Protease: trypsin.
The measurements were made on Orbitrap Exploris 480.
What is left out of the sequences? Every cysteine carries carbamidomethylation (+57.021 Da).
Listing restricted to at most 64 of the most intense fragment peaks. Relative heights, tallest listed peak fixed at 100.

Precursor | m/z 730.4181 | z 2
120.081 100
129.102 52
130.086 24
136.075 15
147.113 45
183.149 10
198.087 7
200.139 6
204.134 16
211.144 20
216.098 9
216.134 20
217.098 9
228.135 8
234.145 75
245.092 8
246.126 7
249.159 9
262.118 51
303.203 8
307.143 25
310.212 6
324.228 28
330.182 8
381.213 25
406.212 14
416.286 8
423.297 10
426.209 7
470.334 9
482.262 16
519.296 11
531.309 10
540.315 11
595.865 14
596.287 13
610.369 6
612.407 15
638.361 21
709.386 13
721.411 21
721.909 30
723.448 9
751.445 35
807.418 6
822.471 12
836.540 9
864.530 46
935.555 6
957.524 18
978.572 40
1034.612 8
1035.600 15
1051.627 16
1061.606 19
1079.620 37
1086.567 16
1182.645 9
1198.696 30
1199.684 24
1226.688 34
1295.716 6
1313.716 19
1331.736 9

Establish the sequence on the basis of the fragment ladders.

The 2+ precursor at m/z 730.4181 corresponds to a neutral mass of 1458.822 Da.

Reading the y ions from the C-terminus, with water plus a proton (19.018) as the start:
y1 147.113: +128.095 = K
y2 234.145: +87.032 = S
y3 381.213: +147.068 = F
y4 482.262: +101.049 = T
y6 709.386: +227.124 = a gap, perhaps A + R, or L/I + N, or Q + V
y7 822.471: +113.085 = L/I
y8 935.555: +113.084 = L/I
Last y ion to MH+: 524.27 = a gap, not read here

The b ions, taken from the N-terminus, build up from a proton (1.007):
b(n) 426.209: +425.202 = a gap, not read here
b(n) 638.361: +212.152 = a gap, perhaps L/I + V
b(n) 751.445: +113.084 = L/I
b(n) 864.530: +113.085 = L/I
b(n) 978.572: +114.042 = N
b(n) 1079.620: +101.048 = T
b(n) 1226.688: +147.068 = F
b(n) 1313.716: +87.028 = S
MH+ less water exceeds the last b ion by 128.10, corresponding to K

b 426.209 plus y 935.555 differs from the neutral mass plus two protons by 99.07 = V

Result: [425.202]VLLLNTFSK, incomplete where a mass is shown. Mass does not tell L from I, so L stands for either.

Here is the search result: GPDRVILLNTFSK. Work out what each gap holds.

The gap of 425.202 is GPDR, calculated 425.202.
Its calculated mass is 1458.819 Da, and the precursor gives 1458.822.

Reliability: 99%
Peak annotations: {"120.081": "Imm-F", "129.102": "y1-H2O", "130.086": "y1-NH3", "147.113": "y1", "198.087": "int(NT-H2O)", "200.139": "int(LN-CO)", "216.098": "int(NT)", "216.134": "y2-H2O", "228.135": "int(LN)", "234.145": "y2", "381.213": "y3", "426.209": "b4", "482.262": "y4", "531.309": "b10-H2O++", "540.315": "b10++", "595.865": "y10++", "610.369": "a6", "638.361": "b6", "709.386": "y6", "721.411": "parent-H2O++", "721.909": "parent-NH3++", "723.448": "a7", "751.445": "b7", "822.471": "y7", "836.540": "a8", "864.530": "b8", "935.555": "y8", "978.572": "b9", "1051.627": "a10", "1061.606": "b10-H2O", "1079.620": "b10", "1198.696": "a11", "1226.688": "b11", "1295.716": "b12-H2O", "1313.716": "b12"}